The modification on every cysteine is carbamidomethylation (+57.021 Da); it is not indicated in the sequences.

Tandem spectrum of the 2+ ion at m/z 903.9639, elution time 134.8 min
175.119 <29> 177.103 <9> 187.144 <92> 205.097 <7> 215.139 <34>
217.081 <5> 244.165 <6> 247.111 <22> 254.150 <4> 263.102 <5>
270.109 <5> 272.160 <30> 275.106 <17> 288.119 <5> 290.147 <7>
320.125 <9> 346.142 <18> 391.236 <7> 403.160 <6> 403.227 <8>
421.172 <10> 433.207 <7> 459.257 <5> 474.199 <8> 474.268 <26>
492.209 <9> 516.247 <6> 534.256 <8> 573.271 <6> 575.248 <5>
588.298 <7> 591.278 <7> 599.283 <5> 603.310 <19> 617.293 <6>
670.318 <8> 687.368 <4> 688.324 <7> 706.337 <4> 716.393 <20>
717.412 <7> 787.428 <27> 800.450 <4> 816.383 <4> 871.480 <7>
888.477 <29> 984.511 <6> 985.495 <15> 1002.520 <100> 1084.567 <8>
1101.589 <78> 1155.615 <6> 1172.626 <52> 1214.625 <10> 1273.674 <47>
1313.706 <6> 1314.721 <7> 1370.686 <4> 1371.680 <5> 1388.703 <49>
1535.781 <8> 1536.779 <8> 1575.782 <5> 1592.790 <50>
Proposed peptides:
1. TIGFDTAVNTALEAIDR (confidence 99%)
Molecular formula: C78H127N21O28
Theoretical neutral mass: 1805.9159 Da
Matched intensity: 82%
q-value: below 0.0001
Protein: ATP-dependent 6-phosphofructokinase (pfkA, A0A1Z3N4X1)
Position in protein: 144-160
Organism: Bdellovibrio bacteriovorus
Observed mass: 1805.913 Da
Residues whose order the peaks leave open: T1-I2
Interpreted peaks:
175.119 <29>(y1+) 177.103 <9>(int. GF-CO) 187.144 <92>(a2+) 205.097 <7>(int. GF) 215.139 <34>(b2+)
217.081 <5>(int. DT) 244.165 <6>(a3+) 247.111 <22>(unassigned) 254.150 <4>(b3-H2O+) 263.102 <5>(int. FD)
270.109 <5>(int. DTA-H2O) 272.160 <30>(b3+) 275.106 <17>(unassigned) 288.119 <5>(int. DTA) 290.147 <7>(y2+)
320.125 <9>(int. GFD) 346.142 <18>(unassigned) 391.236 <7>(unassigned) 403.160 <6>(unassigned) 403.227 <8>(y3+)
421.172 <10>(int. GFDT) 433.207 <7>(int. IGFD) 459.257 <5>(unassigned) 474.199 <8>(unassigned) 474.268 <26>(y4+)
492.209 <9>(unassigned) 516.247 <6>(b5-H2O+) 534.256 <8>(b5+) 573.271 <6>(unassigned) 575.248 <5>(unassigned)
588.298 <7>(unassigned) 591.278 <7>(unassigned) 599.283 <5>(unassigned) 603.310 <19>(y5+) 617.293 <6>(b6-H2O+)
670.318 <8>(unassigned) 687.368 <4>(unassigned) 688.324 <7>(b7-H2O+) 706.337 <4>(b7+) 716.393 <20>(y6+)
717.412 <7>(unassigned) 787.428 <27>(y7+) 800.450 <4>(unassigned) 816.383 <4>(unassigned) 871.480 <7>(unassigned)
888.477 <29>(y8+) 984.511 <6>(y9-H2O+) 985.495 <15>(y9-NH3+) 1002.520 <100>(y9+) 1084.567 <8>(y10-NH3+)
1101.589 <78>(y10+) 1155.615 <6>(unassigned) 1172.626 <52>(y11+) 1214.625 <10>(unassigned) 1273.674 <47>(y12+)
1313.706 <6>(unassigned) 1314.721 <7>(unassigned) 1370.686 <4>(y13-H2O+) 1371.680 <5>(y13-NH3+) 1388.703 <49>(y13+)
1535.781 <8>(y14+) 1536.779 <8>(y14+ isotope) 1575.782 <5>(unassigned) 1592.790 <50>(y15+)

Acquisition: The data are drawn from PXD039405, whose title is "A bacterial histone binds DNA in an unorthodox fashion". Proteins were subjected to digestion with trypsin. Fragmentation method: HCD.